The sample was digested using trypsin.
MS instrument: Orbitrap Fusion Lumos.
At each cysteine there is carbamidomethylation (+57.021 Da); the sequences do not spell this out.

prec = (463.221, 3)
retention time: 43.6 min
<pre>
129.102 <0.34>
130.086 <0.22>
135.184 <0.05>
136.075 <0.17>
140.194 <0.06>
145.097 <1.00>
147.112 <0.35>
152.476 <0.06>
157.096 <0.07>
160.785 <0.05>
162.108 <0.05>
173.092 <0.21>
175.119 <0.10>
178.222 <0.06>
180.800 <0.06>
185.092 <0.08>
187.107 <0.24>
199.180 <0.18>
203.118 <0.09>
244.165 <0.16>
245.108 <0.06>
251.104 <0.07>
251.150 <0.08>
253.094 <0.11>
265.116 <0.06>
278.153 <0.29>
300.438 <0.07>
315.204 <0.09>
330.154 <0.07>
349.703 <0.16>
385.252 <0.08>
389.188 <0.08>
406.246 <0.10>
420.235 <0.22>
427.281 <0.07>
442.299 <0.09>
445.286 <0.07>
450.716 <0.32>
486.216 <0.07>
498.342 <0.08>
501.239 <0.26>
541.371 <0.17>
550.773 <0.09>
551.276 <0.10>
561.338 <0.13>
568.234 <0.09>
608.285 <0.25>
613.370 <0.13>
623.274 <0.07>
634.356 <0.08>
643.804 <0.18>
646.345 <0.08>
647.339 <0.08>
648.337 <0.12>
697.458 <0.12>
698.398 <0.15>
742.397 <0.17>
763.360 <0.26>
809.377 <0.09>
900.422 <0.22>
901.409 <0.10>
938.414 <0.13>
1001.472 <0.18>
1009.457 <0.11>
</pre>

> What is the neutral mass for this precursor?
The value is 1386.641 Da, the product of (m/z − 1.00728) and 3.

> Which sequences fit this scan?
TADVTHDLQEMK (99%)

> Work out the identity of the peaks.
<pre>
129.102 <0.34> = y1-H2O
130.086 <0.22> = y1-NH3
135.184 <0.05> = ?
136.075 <0.17> = ?
140.194 <0.06> = ?
145.097 <1.00> = a2
147.112 <0.35> = y1
152.476 <0.06> = ?
157.096 <0.07> = ?
160.785 <0.05> = ?
162.108 <0.05> = ?
173.092 <0.21> = b2
175.119 <0.10> = ?
178.222 <0.06> = ?
180.800 <0.06> = ?
185.092 <0.08> = ?
187.107 <0.24> = ?
199.180 <0.18> = ?
203.118 <0.09> = ?
244.165 <0.16> = ?
245.108 <0.06> = ?
251.104 <0.07> = ?
251.150 <0.08> = ?
253.094 <0.11> = int(HD)
265.116 <0.06> = ?
278.153 <0.29> = y2
300.438 <0.07> = ?
315.204 <0.09> = ?
330.154 <0.07> = ?
349.703 <0.16> = ?
385.252 <0.08> = ?
389.188 <0.08> = y3-H2O
406.246 <0.10> = ?
420.235 <0.22> = ?
427.281 <0.07> = ?
442.299 <0.09> = ?
445.286 <0.07> = ?
450.716 <0.32> = y7++
486.216 <0.07> = int(DLQE)
498.342 <0.08> = ?
501.239 <0.26> = y8++
541.371 <0.17> = ?
550.773 <0.09> = y9++
551.276 <0.10> = y9++ isotope
561.338 <0.13> = ?
568.234 <0.09> = ?
608.285 <0.25> = y10++
613.370 <0.13> = ?
623.274 <0.07> = ?
634.356 <0.08> = ?
643.804 <0.18> = y11++
646.345 <0.08> = ?
647.339 <0.08> = ?
648.337 <0.12> = y5
697.458 <0.12> = ?
698.398 <0.15> = ?
742.397 <0.17> = ?
763.360 <0.26> = y6
809.377 <0.09> = ?
900.422 <0.22> = y7
901.409 <0.10> = ?
938.414 <0.13> = ?
1001.472 <0.18> = y8
1009.457 <0.11> = ?
</pre>